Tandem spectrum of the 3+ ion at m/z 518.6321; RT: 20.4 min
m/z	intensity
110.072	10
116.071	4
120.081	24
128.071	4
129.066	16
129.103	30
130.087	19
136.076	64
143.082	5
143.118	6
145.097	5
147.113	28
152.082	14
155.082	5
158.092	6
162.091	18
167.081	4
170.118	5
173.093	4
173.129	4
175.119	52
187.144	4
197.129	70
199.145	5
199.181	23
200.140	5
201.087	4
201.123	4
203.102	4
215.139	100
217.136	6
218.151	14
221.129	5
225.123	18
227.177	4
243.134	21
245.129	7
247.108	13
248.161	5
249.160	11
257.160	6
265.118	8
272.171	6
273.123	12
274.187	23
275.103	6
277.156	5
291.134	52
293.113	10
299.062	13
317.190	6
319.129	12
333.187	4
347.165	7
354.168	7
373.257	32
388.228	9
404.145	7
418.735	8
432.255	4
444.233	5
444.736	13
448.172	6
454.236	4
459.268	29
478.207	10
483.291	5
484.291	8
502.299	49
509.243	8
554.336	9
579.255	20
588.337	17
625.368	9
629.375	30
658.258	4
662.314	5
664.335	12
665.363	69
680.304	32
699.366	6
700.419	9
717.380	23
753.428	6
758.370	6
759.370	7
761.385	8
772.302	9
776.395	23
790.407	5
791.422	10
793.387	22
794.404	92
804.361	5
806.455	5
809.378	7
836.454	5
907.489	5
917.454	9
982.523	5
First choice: unknown
Observed mass: 1552.874 Da

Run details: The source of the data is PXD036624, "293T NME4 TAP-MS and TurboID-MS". The sample originates from Homo sapiens. Sample details: strain: HEK293T; material: cells; treatment: bait: NME4. Digest: trypsin. Peptides were fragmented with HCD and the spectra were recorded on Q Exactive HF.